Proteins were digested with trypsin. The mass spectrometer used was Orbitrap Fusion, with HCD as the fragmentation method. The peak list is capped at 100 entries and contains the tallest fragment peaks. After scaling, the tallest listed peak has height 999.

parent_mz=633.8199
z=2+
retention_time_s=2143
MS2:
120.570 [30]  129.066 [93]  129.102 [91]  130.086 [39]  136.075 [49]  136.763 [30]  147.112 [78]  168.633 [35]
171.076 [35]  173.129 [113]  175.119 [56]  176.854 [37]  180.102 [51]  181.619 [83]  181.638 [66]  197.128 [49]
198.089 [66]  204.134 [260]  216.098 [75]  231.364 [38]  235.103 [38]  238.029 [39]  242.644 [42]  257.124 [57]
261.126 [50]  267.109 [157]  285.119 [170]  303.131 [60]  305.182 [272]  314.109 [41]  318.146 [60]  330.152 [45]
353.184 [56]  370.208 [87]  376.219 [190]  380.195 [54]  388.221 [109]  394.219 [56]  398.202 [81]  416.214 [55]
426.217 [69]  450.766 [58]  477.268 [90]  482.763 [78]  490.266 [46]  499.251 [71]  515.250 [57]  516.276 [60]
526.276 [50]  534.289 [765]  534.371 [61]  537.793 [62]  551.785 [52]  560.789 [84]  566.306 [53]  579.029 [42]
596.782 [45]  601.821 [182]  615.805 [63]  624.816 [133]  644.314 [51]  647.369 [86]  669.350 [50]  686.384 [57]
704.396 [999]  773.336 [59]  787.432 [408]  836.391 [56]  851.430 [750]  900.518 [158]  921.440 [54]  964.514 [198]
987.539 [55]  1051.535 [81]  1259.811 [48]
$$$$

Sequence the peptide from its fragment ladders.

The neutral mass of the precursor (m/z 633.8199, 2+) is 1265.625 Da.

y ladder from the C-terminus, baseline water + proton = 19.018:
y1 147.112: +128.094 = K
y2 204.134: +57.022 = G
y3 305.182: +101.048 = T
y4 376.219: +71.037 = A
y5 477.268: +101.049 = T
y6 534.289: +57.021 = G
y7 647.369: +113.080 = L/I
y8 704.396: +57.027 = G
y9 851.430: +147.034 = M(+15.99)
y10 964.514: +113.084 = L/I
From: last y ion; to: whole peptide (MH+); difference: 302.12 = a gap of unknown composition

b-ion ladder, read starting at the N-terminus, from a single proton (1.007):
b ion 129.066: +128.059 = a mass that would fit Q, or A + G
b ion 216.098: +87.032 = S
b ion 303.131: +87.033 = S
b ion 416.214: +113.083 = L/I

These steps get as far as <128.059>SSLM[Oxidation]GLGTATGK, leaving the gaps open. L = Leu or Ile.

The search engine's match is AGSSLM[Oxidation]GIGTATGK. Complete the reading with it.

- AG: calculated 128.059, observed 128.059
Total: 1265.629 Da calculated, 1265.625 Da from the precursor.

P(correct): 0.99
Assigned peaks: 129.066 = b2, 129.102 = y1-H2O, 130.086 = y1-NH3, 147.112 = y1, 198.089 = b3-H2O, 204.134 = y2, 216.098 = b3, 261.126 = int LM[Oxidation], 285.119 = b4-H2O, 303.131 = b4, 305.182 = y3, 318.146 = int LM[Oxidation]G, 376.219 = y4, 388.221 = a5, 394.219 = y9-CH4SO++, 398.202 = b5-H2O, 416.214 = b5, 426.217 = y9++, 477.268 = y5, 482.763 = y10++, 499.251 = b6-CH4SO, 516.276 = y6-H2O, 526.276 = y11++, 534.289 = y6, 560.789 = y12-H2O++, 601.821 = precursor-CH4SO++, 624.816 = precursor-H2O++, 647.369 = y7, 686.384 = y8-H2O, 704.396 = y8, 787.432 = y9-CH4SO, 851.430 = y9, 900.518 = y10-CH4SO, 964.514 = y10